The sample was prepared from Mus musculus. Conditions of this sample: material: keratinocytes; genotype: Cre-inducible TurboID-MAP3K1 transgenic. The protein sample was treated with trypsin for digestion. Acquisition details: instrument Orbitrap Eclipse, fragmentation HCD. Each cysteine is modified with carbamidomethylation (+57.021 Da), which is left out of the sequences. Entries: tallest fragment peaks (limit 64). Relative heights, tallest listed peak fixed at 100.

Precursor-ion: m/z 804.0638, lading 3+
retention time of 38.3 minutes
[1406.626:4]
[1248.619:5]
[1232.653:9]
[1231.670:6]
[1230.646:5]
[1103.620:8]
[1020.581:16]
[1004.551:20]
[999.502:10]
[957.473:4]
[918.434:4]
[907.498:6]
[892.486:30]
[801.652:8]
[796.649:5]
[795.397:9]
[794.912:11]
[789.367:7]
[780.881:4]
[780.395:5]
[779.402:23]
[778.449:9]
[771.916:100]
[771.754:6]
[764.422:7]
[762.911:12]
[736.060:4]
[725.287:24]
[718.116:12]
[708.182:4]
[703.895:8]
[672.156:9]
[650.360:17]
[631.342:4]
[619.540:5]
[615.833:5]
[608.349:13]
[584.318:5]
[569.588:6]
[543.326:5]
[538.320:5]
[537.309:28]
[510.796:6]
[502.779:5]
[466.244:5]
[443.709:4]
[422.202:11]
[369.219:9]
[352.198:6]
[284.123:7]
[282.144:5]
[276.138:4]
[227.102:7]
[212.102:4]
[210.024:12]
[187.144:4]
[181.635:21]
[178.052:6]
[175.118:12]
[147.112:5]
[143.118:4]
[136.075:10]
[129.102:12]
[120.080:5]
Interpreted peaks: 136.075 = Y immonium, 175.118 = y1, 187.144 = a2, 284.123 = int. PEG, 352.198 = y3-NH3, 369.219 = y3, 443.709 = b8++, 502.779 = y10++, 537.309 = y5, 608.349 = y6, 778.449 = y8, 789.367 = b7, 907.498 = y9, 999.502 = b9, 1004.551 = y10, 1248.619 = y12, 1406.626 = b12
Putative peptide: LTDSKEDPIYDEPEGLAPAPPR
Conf.: 99%
Calculated monoisotopic mass: 2409.1700 Da | Matched intensity: 24% | Backbone bonds with an ion: 11 of 21 | Protein match: Docking protein 1 (Dok1, P97465) | Location: 352-373 | Taxon: Mus musculus | Observed mass: 2409.170 Da